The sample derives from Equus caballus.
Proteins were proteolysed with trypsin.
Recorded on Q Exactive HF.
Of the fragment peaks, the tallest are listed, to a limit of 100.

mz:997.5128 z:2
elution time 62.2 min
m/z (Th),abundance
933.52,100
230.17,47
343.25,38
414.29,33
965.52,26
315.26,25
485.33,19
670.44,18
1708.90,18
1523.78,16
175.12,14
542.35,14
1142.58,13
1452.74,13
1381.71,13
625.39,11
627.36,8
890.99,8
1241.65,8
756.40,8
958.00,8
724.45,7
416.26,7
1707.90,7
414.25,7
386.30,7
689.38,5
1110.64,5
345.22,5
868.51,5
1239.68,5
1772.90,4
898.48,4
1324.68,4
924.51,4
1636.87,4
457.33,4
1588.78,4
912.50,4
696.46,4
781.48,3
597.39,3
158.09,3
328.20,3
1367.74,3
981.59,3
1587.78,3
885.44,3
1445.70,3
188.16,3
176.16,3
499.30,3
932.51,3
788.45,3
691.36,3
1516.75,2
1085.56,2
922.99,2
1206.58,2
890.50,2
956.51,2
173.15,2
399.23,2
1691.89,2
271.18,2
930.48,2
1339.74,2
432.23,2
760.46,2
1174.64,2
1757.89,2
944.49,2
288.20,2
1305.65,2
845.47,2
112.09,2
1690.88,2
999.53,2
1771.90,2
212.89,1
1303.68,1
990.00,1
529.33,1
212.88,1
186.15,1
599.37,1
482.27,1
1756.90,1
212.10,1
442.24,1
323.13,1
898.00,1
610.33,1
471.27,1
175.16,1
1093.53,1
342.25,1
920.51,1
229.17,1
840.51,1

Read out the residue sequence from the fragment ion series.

The precursor at m/z 997.5128, charge 2+, has a neutral mass of 1993.011 Da.

Reading the y ions from the C-terminus, with water plus a proton (19.018) as the start:
y1 175.12: +156.10 = R
y2 288.20: +113.08 = L/I
y3 345.22: +57.02 = G
y4 416.26: +71.04 = A
y6 691.36: +275.10 = possibly M(+15.99) + Q
y 1206.58: +515.22 = residues left unassigned
y 1305.65: +99.07 = V
End of the y ladder to MH+: 688.37 = residues left unassigned

From the N-terminus, the b series, with one proton (1.007) as its origin:
b1 343.25: +342.24 = L/I with the terminal +229.16
b2 414.29: +71.04 = A
b3 485.33: +71.04 = A
b4 542.35: +57.02 = G
b5 689.38: +147.03 = M(+15.99)
b6 788.45: +99.07 = V
b7 845.47: +57.02 = G
b8 932.51: +87.04 = S
b10 1174.64: +242.13 = possibly E + L/I
b11 1303.68: +129.04 = E

These singly charged ions give only part of the sequence: [+229.1629]-LAAGM[+15.9949]VGS<242.13>E<275.10>AGLR. Read L as L or I.

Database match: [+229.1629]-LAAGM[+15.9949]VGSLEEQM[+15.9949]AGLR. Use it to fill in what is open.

Gap 242.13 -> LE (242.127)
Gap 275.10 -> QM[+15.9949] (275.094)
The whole peptide comes to 1993.018 Da, against 1993.011 measured.

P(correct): 99%
Marked peaks: 112.09 [imm R-NH3], 158.09 [y1-NH3], 175.12 [y1], 230.17 [intact tag], 271.18 [y2-NH3], 288.20 [y2], 315.26 [a1], 328.20 [y3-NH3], 343.25 [b1], 345.22 [y3], 386.30 [a2], 399.23 [y4-NH3], 414.29 [b2], 416.26 [y4], 457.33 [a3], 485.33 [b3], 499.30 [y5-CH4SO], 542.35 [b4], 625.39 [b5-CH4SO], 627.36 [y6-CH4SO], 689.38 [b5], 691.36 [y6], 724.45 [b6-CH4SO], 756.40 [y7-CH4SO], 760.46 [a6], 781.48 [b7-CH4SO], 788.45 [b6], 845.47 [b7], 868.51 [b8-CH4SO], 885.44 [y8-CH4SO], 932.51 [b8], 965.52 [p-CH4SO(2+)], 981.59 [b9-CH4SO], 1085.56 [y10-CH4SO], 1110.64 [b10-CH4SO], 1142.58 [y11-CH4SO], 1174.64 [b10], 1206.58 [y11], 1239.68 [b11-CH4SO], 1241.65 [y12-CH4SO], 1303.68 [b11], 1305.65 [y12], 1367.74 [b12-CH4SO], 1445.70 [y14-CH4SO], 1516.75 [y15-CH4SO], 1587.78 [y16-CH4SO], 1588.78 [y16-CH4SO M+1]